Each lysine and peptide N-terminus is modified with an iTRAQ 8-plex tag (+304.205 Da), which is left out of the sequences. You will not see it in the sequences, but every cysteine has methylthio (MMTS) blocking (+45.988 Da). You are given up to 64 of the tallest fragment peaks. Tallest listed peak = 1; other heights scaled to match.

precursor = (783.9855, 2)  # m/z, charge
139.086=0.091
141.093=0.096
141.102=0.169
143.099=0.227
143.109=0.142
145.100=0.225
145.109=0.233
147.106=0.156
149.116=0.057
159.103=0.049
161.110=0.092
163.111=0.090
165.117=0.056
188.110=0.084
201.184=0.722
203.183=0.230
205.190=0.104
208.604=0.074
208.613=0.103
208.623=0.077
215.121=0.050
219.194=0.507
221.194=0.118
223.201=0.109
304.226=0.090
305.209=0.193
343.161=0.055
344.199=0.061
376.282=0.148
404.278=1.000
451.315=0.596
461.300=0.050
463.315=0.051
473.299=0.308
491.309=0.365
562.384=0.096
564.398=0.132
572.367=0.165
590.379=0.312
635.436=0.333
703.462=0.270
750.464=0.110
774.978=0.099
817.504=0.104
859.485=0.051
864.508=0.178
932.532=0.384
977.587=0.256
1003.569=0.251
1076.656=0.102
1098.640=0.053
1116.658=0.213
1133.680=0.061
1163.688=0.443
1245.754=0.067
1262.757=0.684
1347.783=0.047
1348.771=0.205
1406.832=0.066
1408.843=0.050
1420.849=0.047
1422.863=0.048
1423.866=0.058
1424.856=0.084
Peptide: VSVLNDALK
Confidence: 99%
Next best: none found
Monoisotopic mass: 1565.9602 Da
Precursor error: -2.4 ppm
Explained intensity: 53%
Bonds covered: 8 of 8
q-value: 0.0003
Observed mass: 1565.956 Da
Explained peaks: 404.28 is b1, 451.32 is y1, 1163.69 is y8, 932.53 is b6, 491.31 is b2, 635.44 is y3, 590.38 is b3, 473.30 is b2-H2O, 703.46 is b4, 977.59 is y6, 1003.57 is b7, 1116.66 is b8, 305.21 is tag ion, 864.51 is y5, 572.37 is b3-H2O, 376.28 is a1, 564.40 is y2, 750.46 is y4, 817.50 is b5, 1076.66 is y7, 774.98 is precursor-H2O++, 562.38 is a3, 343.16 is int. LND, 1098.64 is b8-H2O, 463.32 is a2

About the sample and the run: The sample was taken from Triticum aestivum. Sample conditions: strain: near-isogenic line pair qDSI.4B.1-8; material: flag leaf; time: 7 days after anthesis; fraction: 8. Peptides were produced with trypsin as the protease. Acquisition was done on Q Exactive HF.